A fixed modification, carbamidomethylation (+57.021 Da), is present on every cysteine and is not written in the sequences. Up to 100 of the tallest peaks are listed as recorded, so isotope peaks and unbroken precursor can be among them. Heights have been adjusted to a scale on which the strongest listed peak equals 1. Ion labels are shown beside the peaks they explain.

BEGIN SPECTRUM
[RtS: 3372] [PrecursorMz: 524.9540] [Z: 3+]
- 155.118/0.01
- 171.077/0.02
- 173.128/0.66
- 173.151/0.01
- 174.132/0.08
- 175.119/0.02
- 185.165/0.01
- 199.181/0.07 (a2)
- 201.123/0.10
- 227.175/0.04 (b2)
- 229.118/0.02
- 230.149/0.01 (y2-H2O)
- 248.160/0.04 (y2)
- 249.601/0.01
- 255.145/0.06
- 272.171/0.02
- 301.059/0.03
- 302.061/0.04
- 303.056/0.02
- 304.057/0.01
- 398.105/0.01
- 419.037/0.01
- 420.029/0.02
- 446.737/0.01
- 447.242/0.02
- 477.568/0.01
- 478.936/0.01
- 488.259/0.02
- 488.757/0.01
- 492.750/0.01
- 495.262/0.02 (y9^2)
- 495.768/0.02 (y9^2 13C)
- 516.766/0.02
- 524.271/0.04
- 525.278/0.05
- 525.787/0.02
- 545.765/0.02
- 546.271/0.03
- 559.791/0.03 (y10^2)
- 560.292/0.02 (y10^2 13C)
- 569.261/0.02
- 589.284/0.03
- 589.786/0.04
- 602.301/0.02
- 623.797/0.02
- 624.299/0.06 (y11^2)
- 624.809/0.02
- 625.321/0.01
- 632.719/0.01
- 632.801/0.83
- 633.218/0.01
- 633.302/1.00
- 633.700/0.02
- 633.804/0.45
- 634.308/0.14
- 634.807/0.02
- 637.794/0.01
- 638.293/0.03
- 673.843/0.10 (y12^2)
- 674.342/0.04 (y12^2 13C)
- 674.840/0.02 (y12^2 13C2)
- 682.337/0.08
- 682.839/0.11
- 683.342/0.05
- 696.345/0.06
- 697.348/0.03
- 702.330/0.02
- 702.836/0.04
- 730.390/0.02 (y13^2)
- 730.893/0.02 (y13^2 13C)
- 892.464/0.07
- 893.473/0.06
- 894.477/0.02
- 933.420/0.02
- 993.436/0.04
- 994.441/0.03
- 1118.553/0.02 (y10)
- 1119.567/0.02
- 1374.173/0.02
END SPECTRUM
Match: ILVEEGQEVKAETK - 0.90
Calculated mass: 1571.8407 Da; Cleavages seen: 6 of 13; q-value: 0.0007; Protein match: DNA-directed RNA polymerase subunit beta' (rpoC, O67763); Order not fixed by the main ion series: G6-E12, T13-K14

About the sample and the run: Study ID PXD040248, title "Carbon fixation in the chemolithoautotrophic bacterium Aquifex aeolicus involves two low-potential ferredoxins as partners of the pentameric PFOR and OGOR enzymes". The sample analysed here came from Aquifex aeolicus. Cleavage enzyme: trypsin. Acquired on Q Exactive with HCD.